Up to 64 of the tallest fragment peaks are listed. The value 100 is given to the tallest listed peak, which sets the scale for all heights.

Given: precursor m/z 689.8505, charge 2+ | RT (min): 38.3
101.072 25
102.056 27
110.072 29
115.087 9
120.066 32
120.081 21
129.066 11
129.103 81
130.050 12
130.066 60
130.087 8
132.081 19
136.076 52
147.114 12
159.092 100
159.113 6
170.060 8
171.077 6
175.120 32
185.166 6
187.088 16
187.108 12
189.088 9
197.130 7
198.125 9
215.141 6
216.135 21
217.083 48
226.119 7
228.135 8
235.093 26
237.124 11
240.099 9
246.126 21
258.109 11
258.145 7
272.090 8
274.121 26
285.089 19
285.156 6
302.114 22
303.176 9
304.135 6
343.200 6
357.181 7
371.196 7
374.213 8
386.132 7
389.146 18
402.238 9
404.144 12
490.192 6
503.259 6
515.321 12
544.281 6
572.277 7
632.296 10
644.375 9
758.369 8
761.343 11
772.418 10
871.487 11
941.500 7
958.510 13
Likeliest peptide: SKSVIEQVSWDT (confidence 99%)
Mods: none | Chemical formula: C60H95N15O22 | Calculated mass: 1377.6776 Da | Precursor mass error: +6.4 ppm | Organism: Homo sapiens | Neutral mass: 1377.686 Da
Marked peaks: y1 +T 120.066, y2 +D 235.093, b2 +SK 216.135, b4 +SV 402.238, b5 +I 515.321, b7 +EQ 772.418, b8 +V 871.487, b9 +S 958.510, y1-H2O 102.056, y2-H2O 217.083, y4-H2O 490.192, b2-H2O 198.125, b3-H2O 285.156, b9-NH3 941.500, internal EQV 357.181, internal IEQ 371.196, internal SWD 389.146, Q immonium 101.072, W immonium 159.092

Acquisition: The sample was taken from Homo sapiens. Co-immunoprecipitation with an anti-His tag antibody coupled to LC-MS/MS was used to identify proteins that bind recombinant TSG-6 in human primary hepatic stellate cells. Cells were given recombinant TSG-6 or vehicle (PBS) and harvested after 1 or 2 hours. Conditions of this sample: material: primary hepatic stellate cells; treatment: vehicle (PBS); time: 1 h; extract: anti-His tag co-immunoprecipitation. Protease: trypsin. The instrument in this experiment was Orbitrap Fusion; ions were fragmented by HCD.